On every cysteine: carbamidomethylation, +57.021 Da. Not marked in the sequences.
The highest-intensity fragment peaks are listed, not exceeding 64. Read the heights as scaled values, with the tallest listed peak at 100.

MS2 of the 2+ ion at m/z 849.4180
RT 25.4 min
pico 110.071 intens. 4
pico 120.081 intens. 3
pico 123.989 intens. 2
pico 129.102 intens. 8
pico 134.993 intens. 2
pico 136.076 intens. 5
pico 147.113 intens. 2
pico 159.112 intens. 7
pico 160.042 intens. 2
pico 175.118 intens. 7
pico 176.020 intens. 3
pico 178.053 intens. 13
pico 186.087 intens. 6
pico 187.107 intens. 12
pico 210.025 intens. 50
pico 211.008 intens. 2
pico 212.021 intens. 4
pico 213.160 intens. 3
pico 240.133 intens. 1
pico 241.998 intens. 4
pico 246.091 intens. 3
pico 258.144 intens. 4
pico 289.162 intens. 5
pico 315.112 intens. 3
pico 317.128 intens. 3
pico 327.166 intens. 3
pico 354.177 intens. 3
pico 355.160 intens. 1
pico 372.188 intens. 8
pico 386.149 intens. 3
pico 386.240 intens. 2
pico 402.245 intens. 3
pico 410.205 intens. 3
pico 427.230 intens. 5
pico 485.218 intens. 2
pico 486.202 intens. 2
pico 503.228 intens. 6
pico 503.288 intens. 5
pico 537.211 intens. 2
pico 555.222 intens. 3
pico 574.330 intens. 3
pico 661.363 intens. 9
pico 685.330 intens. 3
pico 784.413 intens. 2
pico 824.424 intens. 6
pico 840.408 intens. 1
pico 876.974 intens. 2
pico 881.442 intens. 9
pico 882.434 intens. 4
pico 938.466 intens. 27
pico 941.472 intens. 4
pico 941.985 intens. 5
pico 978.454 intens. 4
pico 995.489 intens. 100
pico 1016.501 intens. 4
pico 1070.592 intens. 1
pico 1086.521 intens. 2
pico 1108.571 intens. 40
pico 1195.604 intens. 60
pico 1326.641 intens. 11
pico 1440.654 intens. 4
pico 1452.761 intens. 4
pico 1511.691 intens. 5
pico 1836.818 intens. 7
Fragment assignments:
175.118,y1 +R
289.162,y2 +N
402.245,y3 +L
503.288,y4 +T
574.330,y5 +A
661.363,y6 +S
824.424,y7 +Y
881.442,y8 +G
938.466,y9 +G
995.489,y10 +G
1108.571,y11 +L
1195.604,y12 +S
1326.641,y13 +M
187.107,b2 +SV
258.144,b3 +A
372.188,b4 +N
503.228,b5 +M
978.454,y10-NH3
240.133,b3-H2O
354.177,b4-H2O
355.160,b4-NH3
485.218,b5-H2O
486.202,b5-NH3
685.330,b7-H2O
159.112,a2
840.408,parent-H2O^2
186.087,internal-AN
246.091,internal-NM
317.128,internal-ANM
136.076,Imm-Y
Interpretation: SVANMSLGGGYSATLNR
Match probability: 99%
PTMs: none | Elemental formula: C70H116N22O25S | Monoisotopic mass: 1696.8203 Da | Matched intensity: 68% | Bonds covered: 15 of 16 | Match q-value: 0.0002 | Species: Acanthamoeba castellanii | Observed mass: 1696.821 Da

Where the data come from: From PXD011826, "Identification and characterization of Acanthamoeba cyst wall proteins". Species sampled: Acanthamoeba castellanii str. Neff. Protein digestion was performed with trypsin.